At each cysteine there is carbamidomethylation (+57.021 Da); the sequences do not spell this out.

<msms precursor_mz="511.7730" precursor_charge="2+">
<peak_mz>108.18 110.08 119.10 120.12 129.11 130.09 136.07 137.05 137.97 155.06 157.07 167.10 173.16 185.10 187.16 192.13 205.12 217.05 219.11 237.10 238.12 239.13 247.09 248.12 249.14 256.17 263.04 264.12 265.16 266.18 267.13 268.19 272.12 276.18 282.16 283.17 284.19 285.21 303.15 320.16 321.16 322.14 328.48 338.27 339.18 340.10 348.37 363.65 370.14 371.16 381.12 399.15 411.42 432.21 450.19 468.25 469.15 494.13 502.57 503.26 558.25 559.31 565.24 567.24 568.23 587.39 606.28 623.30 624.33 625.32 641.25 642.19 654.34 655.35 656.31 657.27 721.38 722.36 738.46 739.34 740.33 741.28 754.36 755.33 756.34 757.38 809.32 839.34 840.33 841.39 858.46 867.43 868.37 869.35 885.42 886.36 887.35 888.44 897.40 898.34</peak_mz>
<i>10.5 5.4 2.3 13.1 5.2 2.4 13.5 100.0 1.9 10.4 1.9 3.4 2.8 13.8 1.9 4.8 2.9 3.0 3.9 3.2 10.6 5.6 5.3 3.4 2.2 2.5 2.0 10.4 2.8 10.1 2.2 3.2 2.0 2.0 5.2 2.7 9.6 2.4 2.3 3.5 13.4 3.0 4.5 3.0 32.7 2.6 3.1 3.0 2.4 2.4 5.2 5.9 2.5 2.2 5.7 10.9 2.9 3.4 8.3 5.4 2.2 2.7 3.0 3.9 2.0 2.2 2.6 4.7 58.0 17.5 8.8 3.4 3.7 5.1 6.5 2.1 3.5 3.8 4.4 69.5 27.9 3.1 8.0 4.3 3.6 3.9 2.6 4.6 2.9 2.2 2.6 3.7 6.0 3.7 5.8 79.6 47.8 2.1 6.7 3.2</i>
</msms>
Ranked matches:
#1 K[Label:13C(6)15N(2)]FDGVEGPR[Label:13C(6)15N(4)], near certain, 99%
Mods: a heavy SILAC label on K1 and a heavy SILAC label on R9 | Monoisotopic mass: 1021.5312 Da | Error: +0.3 ppm | Intensity explained: 56% | Bond coverage: 8 of 8 | Protein: La-related protein 1 (LARP1, Q6PKG0) | Residues: 367-375 | Species: Homo sapiens | Precursor neutral mass: 1021.531 Da
Peaks accounted for:
m/z 185.10: y1
m/z 282.16: y2
m/z 339.18: y3
m/z 468.25: y4
m/z 567.24: y5
m/z 624.33: y6
m/z 739.34: y7
m/z 886.36: y8
m/z 284.19: b2
m/z 399.15: b3
m/z 167.10: y1-H2O
m/z 264.12: y2-H2O
m/z 321.16: y3-H2O
m/z 450.19: y4-H2O
m/z 606.28: y6-H2O
m/z 721.38: y7-H2O
m/z 722.36: y7-NH3
m/z 868.37: y8-H2O
m/z 266.18: b2-H2O
m/z 381.12: b3-H2O
m/z 256.17: a2
m/z 502.57: precursor-H2O 2+
m/z 120.12: F immonium
m/z 469.15: y4 isotope
m/z 625.32: y6 isotope
m/z 740.33: y7 isotope
m/z 887.35: y8 isotope

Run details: This one is from Homo sapiens. Measured on Orbitrap Fusion. Low-resolution MS/MS; allow 0.5 m/z on fragment masses.